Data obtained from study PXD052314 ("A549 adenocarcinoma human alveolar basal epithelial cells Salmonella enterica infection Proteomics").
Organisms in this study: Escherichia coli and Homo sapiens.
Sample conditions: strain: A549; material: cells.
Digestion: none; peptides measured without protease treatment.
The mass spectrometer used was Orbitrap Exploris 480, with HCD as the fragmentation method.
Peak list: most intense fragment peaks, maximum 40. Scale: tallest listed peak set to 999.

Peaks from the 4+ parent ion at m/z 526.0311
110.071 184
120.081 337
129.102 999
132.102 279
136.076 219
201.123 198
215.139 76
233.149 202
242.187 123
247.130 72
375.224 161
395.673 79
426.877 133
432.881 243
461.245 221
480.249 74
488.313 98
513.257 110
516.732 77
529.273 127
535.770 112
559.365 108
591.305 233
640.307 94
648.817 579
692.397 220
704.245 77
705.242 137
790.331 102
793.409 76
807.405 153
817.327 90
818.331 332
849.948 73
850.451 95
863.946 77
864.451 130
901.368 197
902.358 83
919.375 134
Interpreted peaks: 120.08 = imm. F, 136.08 = imm. Y, 247.13 = y2+, 375.22 = y3+, 432.88 = b10+++, 488.31 = y4+, 591.31 = b9++, 640.31 = b10-NH3++, 648.82 = b10++, 692.40 = y6+, 807.41 = b13++, 863.95 = b14++, 864.45 = b14++ isotope
Putative peptide: RQCFRQYAKDIGFIKLD
Probability: 90%
Mass error: +0.7 ppm | Backbone bonds with an ion: 6 of 16 | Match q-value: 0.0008 | From protein: Small ribosomal subunit protein uS14 (RPS29, P62273) | Residues: 40-56 | Species: Homo sapiens | Precursor neutral mass: 2100.095 Da | Residues whose order the peaks leave open: R1-K9, G12-F13, L16-D17